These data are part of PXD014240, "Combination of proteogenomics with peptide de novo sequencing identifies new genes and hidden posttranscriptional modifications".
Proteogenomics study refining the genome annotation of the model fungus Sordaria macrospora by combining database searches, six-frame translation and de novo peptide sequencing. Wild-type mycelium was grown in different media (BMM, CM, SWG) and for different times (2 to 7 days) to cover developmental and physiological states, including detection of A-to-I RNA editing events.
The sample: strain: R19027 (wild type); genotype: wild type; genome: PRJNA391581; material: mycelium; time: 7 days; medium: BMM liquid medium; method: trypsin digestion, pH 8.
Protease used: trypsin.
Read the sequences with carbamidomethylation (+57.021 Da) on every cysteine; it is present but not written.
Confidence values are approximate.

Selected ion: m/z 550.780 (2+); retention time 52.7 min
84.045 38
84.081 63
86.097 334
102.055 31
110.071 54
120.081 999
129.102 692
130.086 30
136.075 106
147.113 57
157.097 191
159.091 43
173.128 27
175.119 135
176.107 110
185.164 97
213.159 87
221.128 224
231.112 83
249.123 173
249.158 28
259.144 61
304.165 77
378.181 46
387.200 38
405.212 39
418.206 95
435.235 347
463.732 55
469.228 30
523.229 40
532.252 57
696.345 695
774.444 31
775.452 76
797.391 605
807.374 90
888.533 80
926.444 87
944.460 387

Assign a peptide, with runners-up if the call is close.
GVFTFNPYR
How sure: 0.99

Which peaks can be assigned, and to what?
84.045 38 ?
84.081 63 ?
86.097 334 ?
102.055 31 ?
110.071 54 ?
120.081 999 imm F
129.102 692 a2
130.086 30 ?
136.075 106 imm Y
147.113 57 ?
157.097 191 b2
159.091 43 ?
173.128 27 ?
175.119 135 y1
176.107 110 ?
185.164 97 ?
213.159 87 ?
221.128 224 internal FT-CO
231.112 83 internal FT-H2O
249.123 173 internal FT
249.158 28 ?
259.144 61 ?
304.165 77 b3
378.181 46 ?
387.200 38 b4-H2O
405.212 39 b4
418.206 95 y3-NH3
435.235 347 y3
463.732 55 y7-H2O^2
469.228 30 ?
523.229 40 ?
532.252 57 y4-NH3
696.345 695 y5
774.444 31 ?
775.452 76 ?
797.391 605 y6
807.374 90 ?
888.533 80 ?
926.444 87 b8
944.460 387 y7

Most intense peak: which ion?
That peak, m/z 120.081, is imm F: the immonium ion of phenylalanine.

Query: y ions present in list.
y1, y3, y5, y6 and y7.

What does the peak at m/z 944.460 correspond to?
That peak, m/z 944.460, is y7: the last 7 residues (FTFNPYR), charge 1+.